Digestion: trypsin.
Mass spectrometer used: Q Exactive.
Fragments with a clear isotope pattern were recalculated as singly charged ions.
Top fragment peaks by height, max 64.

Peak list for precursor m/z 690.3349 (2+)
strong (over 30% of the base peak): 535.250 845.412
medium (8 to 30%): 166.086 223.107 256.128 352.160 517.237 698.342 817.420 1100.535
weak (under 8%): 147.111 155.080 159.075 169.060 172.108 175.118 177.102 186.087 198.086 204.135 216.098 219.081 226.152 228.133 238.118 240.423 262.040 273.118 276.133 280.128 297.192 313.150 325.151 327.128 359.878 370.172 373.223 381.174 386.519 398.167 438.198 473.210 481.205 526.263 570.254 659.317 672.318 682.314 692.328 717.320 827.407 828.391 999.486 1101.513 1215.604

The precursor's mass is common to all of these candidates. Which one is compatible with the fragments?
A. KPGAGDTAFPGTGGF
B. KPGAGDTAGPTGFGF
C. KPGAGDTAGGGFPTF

Chosen: A (KPGAGDTAFPGTGGF). Ion types: b and y; matched: 13 for A, 7 for B and 5 for C.

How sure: very strong, 99%
Ion assignments: 166.086 [y1], 223.107 [y2], 280.128 [y3], 381.174 [y4], 438.198 [y5], 535.250 [y6], 682.314 [y7], 226.152 [b2], 526.263 [b6], 698.342 [b8], 845.412 [b9], 999.486 [b11], 1100.535 [b12], 517.237 [y6-H2O], 827.407 [b9-H2O], 828.391 [b9-NH3], 817.420 [a9], 155.080 [internal PG], 159.075 [internal GT], 186.087 [internal GAG], 198.086 [internal GTG-H2O], 216.098 [internal GTG], 238.118 [internal PGT-H2O], 256.128 [internal PGT], 273.118 [internal GTGG], 313.150 [internal PGTG], 370.172 [internal PGTGG], 398.167 [internal PGAGD]